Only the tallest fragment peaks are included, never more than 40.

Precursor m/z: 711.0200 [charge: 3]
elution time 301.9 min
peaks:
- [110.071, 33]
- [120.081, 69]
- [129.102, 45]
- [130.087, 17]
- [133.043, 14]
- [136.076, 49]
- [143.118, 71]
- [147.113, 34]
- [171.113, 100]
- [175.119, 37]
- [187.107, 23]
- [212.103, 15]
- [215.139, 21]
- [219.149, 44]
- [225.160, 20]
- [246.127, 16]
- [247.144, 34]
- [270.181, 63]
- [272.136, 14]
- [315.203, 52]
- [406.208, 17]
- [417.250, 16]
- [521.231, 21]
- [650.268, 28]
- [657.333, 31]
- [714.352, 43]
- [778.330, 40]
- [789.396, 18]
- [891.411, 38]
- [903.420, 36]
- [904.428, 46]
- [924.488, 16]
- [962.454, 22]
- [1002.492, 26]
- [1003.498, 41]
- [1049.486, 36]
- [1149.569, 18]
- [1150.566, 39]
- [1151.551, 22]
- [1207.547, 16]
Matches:
* RDGSIQGPLSASAIQEWC(cam)R, probability 0.99
Molecular formula: C89H143N29O30S
Precursor mass error: +4.9 ppm
Matched intensity: 28%
Protein: Schlafen-like protein 1 (SLFNL1, Q499Z3)
Position in protein: 348-366
Organism: Homo sapiens
Measured neutral mass: 2130.038 Da
Ion assignments: 714.352 b7+; 778.330 y5+; 891.411 y6+; 175.119 y1+; 1049.486 y8+; 657.333 b6+; 650.268 y4+; 962.454 y7+; 521.231 y3+; 406.208 b8++; 1207.547 y10+; 924.488 b9+; 133.043 imm C(cam); 272.136 b2+

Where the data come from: In terms of species, the sample is from Homo sapiens. Sample details: material: ejaculated spermatozoa. Protease for the digest: trypsin. Fragmentation type: HCD.